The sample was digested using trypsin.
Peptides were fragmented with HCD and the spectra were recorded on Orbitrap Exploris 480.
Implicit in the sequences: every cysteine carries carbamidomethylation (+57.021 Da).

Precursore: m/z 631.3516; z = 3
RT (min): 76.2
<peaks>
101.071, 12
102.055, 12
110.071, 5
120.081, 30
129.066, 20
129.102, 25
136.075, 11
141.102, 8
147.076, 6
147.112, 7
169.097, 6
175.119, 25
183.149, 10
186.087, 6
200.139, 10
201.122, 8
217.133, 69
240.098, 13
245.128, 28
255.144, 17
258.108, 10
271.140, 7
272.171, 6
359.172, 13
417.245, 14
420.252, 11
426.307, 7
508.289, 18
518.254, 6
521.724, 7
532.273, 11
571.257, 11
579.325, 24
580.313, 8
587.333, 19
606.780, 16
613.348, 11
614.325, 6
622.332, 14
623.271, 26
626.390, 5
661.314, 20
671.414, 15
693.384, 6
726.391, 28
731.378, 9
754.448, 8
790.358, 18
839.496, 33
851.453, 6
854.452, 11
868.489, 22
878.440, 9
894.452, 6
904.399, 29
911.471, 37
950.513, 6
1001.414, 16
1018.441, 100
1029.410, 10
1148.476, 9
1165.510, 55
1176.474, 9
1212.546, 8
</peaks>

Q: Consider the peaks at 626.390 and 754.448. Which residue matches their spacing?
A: The spacing comes out at 128.058. That corresponds to glutamine (Q), residue mass 128.059.

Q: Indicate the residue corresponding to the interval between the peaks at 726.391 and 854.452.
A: The spacing of 128.061 matches glutamine (Q), whose residue mass is 128.059.

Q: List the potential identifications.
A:
1. KVVVAEQNLGQFAGYLR - 0.99

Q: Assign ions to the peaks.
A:
101.07  imm. Q
102.06  imm. E
120.08  imm. F
136.08  imm. Y
175.12  y1
426.31  b4
508.29  y4
579.33  y5
626.39  b6
726.39  y6
754.45  b7
851.45  b8-NH3
854.45  y7
868.49  b8
894.45  y8-NH3
911.47  y8

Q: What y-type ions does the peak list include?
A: y1, y4, y5, y6, y7 and y8.